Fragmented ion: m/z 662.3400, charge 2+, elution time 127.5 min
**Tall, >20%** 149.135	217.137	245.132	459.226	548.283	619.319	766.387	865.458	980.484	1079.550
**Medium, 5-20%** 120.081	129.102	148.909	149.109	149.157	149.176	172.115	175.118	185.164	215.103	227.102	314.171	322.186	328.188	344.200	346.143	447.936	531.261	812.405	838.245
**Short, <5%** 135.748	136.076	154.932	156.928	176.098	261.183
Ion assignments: {"120.081": "F immonium", "175.118": "y1+", "215.103": "int VD", "217.137": "a2+", "227.102": "int PE", "245.132": "b2+", "314.171": "int VDV", "322.186": "y2+", "328.188": "int LVD", "344.200": "b3+", "459.226": "b4+", "531.261": "y4-NH3+", "548.283": "y4+", "619.319": "y5+", "766.387": "y6+", "865.458": "y7+", "980.484": "y8+", "1079.550": "y9+"}
Matches:
1. MLVDVFAPEFR	almost certain, 99%
Modifications: none; Elemental formula: C62H94N14O16S; Calculated mass: 1322.6693 Da; Error: -2.9 ppm; Cleavages seen: 8 of 10; Precursor neutral mass: 1322.665 Da; Order not fixed by the main ion series: M1-L2, P8-E9

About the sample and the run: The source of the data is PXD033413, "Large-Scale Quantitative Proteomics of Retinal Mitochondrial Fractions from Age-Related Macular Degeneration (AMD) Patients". Biological source: Homo sapiens. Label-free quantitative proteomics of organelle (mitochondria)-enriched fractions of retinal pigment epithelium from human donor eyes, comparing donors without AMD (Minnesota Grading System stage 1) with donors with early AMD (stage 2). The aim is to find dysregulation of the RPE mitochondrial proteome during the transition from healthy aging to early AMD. Sample details: material: retinal pigment epithelium, organelle-enriched fraction; clinical group: early AMD (Minnesota Grading System stage 2). Digestion of the proteins employed trypsin. Instrument of acquisition: Orbitrap Fusion Lumos.